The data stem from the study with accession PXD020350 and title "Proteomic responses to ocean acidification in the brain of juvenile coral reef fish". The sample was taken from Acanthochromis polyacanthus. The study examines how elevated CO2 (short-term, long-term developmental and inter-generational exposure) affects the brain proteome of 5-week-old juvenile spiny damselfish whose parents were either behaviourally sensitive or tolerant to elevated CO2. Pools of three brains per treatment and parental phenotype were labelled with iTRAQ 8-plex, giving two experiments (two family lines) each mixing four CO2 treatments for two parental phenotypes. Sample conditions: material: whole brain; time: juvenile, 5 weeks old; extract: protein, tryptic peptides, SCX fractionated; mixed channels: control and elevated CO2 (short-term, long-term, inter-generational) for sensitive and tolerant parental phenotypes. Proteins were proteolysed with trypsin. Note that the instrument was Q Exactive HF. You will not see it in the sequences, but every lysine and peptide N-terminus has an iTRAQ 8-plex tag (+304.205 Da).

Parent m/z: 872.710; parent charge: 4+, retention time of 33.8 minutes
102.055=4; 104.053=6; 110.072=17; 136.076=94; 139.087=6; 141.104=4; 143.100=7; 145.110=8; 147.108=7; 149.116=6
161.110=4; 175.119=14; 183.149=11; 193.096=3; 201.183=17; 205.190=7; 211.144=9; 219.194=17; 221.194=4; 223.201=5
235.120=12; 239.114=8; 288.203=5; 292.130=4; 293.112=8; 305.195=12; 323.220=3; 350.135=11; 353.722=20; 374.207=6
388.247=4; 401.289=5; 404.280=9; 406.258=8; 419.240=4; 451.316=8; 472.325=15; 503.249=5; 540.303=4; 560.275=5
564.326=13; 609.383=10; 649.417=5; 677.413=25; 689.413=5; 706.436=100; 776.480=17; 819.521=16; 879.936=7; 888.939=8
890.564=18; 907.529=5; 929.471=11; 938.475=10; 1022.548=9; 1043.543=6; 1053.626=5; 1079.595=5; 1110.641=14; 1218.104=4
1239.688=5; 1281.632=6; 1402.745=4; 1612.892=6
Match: TTGIVMDSGDGVTHTVPIYEGYALPHAILR
Confidence in the match: firm, 99%
Mods: only the fixed ones | Elemental formula: C149[13C]7H247N40[15N]O47S | Monoisotopic mass: 3486.8124 Da | Share of listed intensity explained: 82% | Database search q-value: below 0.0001 | Neutral mass: 3486.811 Da | Order not fixed by the main ion series: T2-G3, S8-D10, G11-T15, P17-I18
Annotated peaks: immonium E = 102.055, immonium M = 104.053, immonium H = 110.072, immonium Y = 136.076, y1 = 175.119, internal-PI-CO = 183.149, internal-PI = 211.144, internal-PH = 235.120, internal-TH = 239.114, y2 = 288.203, internal-GYA = 292.130, internal-YE = 293.112, y5++ = 305.195, internal-YEG = 350.135, y6++ = 353.722, internal-PIY = 374.207, y3 = 401.289, b1 = 406.258, internal-ALPH = 419.240, y4 = 472.325, internal-PIYE = 503.249, internal-PIYEG = 560.275, b3 = 564.326, y5 = 609.383, a4 = 649.417, b4 = 677.413, y6-NH3 = 689.413, y6 = 706.436, b5 = 776.480, y7 = 819.521, b15-H2O++ = 879.936, b15++ = 888.939, y8 = 890.564, b6 = 907.529, b16-H2O++ = 929.471, b16++ = 938.475, b7 = 1022.548, b18++ = 1043.543, y9 = 1053.626, y10 = 1110.641, b21++ = 1218.104, y11 = 1239.688, b10 = 1281.632, y12 = 1402.745, y14 = 1612.892